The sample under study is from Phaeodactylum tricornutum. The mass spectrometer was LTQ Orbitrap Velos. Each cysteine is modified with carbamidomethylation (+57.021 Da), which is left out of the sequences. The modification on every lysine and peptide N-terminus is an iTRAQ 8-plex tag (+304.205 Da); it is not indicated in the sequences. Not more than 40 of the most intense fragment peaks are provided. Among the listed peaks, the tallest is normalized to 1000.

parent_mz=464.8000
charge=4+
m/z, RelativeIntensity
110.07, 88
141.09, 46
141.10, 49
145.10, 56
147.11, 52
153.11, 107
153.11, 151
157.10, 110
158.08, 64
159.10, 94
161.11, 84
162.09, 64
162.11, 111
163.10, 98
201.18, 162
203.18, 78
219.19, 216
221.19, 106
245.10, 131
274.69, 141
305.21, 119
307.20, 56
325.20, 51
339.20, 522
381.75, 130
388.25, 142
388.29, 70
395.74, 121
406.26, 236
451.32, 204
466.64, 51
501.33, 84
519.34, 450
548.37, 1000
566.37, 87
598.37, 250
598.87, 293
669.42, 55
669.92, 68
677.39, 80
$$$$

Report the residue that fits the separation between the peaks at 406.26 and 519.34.
Gap of 113.08 observed, consistent with residue mass 113.08 for leucine or isoleucine (L/I).

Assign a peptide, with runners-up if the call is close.
  TIPM(ox)KIPK, probability 0.85
  TIP(ox)MKIPK, probability 0.15

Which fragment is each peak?
451.32 (y1 +K), 548.37 (y2 +P), 274.69 (y2 2+), 669.42 (y6 2+), 406.26 (b1 +T), 519.34 (b2 +I), 598.37 (b5 2+ +PM(ox)K), 501.33 (b2-H2O), 677.39 (int(PM(ox)K)), 305.21 (cleaved tag), 598.87 (b5 2+ iso1), 669.92 (y6 2+ iso1)

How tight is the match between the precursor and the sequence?
The mass error is -1.3 ppm, as the calculated m/z is 464.8006.

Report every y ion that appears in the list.
y1, y2 and y6.